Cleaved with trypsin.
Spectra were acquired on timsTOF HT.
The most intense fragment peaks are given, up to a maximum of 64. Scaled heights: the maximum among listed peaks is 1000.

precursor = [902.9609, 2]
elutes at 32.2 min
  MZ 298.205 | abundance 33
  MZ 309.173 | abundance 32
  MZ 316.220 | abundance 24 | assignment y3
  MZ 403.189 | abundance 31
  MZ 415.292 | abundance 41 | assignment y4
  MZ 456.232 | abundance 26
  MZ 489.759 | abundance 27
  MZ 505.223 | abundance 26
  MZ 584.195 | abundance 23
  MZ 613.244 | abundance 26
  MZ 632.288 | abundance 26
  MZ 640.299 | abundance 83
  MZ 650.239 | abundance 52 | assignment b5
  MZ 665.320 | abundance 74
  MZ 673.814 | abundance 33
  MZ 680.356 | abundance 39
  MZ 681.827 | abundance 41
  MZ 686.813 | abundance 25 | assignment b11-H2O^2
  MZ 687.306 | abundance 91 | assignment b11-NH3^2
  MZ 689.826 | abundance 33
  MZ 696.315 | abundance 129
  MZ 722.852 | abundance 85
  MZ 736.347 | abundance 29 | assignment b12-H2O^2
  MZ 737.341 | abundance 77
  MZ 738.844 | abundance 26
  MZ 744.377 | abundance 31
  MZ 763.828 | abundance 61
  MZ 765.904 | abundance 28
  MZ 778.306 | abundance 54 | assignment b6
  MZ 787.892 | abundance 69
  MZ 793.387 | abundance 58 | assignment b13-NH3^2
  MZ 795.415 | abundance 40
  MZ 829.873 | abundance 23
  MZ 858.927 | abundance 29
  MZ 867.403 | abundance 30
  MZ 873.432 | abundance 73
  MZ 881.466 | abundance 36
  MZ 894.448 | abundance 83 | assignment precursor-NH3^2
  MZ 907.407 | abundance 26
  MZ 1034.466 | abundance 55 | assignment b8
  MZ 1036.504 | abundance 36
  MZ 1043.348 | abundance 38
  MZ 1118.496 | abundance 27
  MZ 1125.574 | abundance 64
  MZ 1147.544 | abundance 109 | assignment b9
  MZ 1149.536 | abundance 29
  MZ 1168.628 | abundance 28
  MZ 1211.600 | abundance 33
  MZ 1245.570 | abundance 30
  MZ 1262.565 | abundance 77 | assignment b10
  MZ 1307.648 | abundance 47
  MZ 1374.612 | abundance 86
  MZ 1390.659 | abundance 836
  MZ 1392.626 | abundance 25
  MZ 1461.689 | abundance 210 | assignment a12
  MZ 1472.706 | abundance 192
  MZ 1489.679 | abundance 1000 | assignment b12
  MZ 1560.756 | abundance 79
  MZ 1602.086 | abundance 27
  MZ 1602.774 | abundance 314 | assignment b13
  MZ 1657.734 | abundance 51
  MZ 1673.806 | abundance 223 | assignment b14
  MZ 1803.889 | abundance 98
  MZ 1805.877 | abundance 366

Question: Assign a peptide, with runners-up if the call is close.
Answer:
* DYENQQKQLDQVIAI | 99%

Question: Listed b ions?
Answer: b5, b6, b8, b9, b10, b12, b13 and b14.

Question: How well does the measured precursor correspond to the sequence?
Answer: Expected m/z 902.9574; deviation +3.9 ppm.